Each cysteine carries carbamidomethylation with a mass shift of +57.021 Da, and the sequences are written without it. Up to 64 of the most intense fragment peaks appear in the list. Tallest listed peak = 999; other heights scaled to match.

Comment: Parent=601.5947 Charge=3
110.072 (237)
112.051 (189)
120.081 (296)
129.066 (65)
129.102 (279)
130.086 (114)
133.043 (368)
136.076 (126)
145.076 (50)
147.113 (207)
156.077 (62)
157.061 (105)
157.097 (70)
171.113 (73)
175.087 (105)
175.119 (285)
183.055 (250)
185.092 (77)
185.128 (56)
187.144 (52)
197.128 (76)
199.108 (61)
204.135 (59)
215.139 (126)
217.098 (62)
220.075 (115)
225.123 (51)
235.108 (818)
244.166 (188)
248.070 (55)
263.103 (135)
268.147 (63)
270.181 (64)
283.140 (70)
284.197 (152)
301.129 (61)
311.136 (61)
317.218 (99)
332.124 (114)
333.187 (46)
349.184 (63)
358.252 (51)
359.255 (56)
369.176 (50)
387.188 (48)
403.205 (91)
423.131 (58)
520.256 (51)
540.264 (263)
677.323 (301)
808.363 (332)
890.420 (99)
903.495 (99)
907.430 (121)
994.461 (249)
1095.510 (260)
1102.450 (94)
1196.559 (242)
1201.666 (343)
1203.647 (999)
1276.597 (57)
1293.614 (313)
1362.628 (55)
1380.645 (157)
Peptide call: DFCSPTTSVMHHNNR (confidence 99%)
Matched intensity: 51% | Backbone bonds with an ion: 12 of 14 | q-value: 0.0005 | Protein match: LOW QUALITY PROTEIN: uncharacterized protein LOC118275051 (LOC118275051, A0A9R0DSL1) | Location: 1741-1755 | Taxon: Spodoptera frugiperda | Observed mass: 1801.762 Da
Explained peaks:
110.072	imm(H)
120.081	imm(F)
133.043	imm(C(cam))
157.097	int(SP-CO)
171.113	int(PT-CO)
175.119	y1
185.092	int(SP)
199.108	int(PT)
220.075	int(CS-CO)
235.108	a2
248.070	int(CS)
263.103	b2
387.188	int(SPTT)
403.205	y3
423.131	b3
540.264	y4
677.323	y5
808.363	y6
907.430	y7
994.461	y8
1095.510	y9
1196.559	y10
1276.597	y11-NH3
1293.614	y11
1362.628	y12-H2O
1380.645	y12

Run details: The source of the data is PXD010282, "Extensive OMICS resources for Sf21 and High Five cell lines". Species in the dataset: Spodoptera frugiperda and Trichoplusia ni. Conditions of this sample: strain: Sf21; material: cells; extract: tryptic peptides, high pH reversed-phase prefractionated; method: MaxQuant Andromeda peak list, HCD FTMS. Proteolysis: trypsin. Multiply charged fragments may be listed at their singly charged m/z, since the data were charge-deconvoluted.